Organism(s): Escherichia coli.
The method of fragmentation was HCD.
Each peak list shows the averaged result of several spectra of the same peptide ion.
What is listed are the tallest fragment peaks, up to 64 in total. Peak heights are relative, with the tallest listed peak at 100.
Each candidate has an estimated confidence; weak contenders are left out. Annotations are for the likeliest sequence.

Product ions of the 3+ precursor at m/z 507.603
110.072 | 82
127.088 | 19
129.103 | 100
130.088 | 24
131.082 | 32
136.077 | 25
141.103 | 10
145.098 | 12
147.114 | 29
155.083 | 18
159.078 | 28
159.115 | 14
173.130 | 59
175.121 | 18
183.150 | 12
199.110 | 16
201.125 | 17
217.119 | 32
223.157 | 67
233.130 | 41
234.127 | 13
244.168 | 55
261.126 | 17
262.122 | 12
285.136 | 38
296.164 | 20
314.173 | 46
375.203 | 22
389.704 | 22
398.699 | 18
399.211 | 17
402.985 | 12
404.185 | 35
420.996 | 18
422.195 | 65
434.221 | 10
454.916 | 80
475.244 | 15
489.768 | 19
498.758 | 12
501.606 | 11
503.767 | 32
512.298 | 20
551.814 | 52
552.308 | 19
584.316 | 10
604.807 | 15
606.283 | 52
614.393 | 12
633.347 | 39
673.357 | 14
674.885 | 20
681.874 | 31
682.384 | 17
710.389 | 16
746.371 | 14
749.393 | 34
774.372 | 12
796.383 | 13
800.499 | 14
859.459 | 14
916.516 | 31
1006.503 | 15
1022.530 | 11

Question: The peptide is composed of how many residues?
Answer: Residues: 14.

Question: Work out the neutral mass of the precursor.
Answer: Applying (m/z − 1.00728) × 3 yields 1519.787 Da.

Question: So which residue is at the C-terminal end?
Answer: Lysine (K).

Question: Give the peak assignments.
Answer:
147.11: y1 +K
244.17: y2 +P
614.39: y5 +KEL
916.52: y8 +SSQ
551.81: y10^2 +SV
633.35: y11^2 +Y
681.87: y12^2 +P
454.92: y12^3
710.39: y13^2 +G
159.08: b2 +TG
129.10: y1-H2O
130.09: y1-NH3
673.36: y12-NH3^2
131.08: a2
501.61: precursor-H2O^3
136.08: Y immonium
552.31: y10^2+i
682.38: y12^2+i

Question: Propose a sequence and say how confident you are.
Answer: TGPYSVSSQKELPK
ID confidence: confident, 99%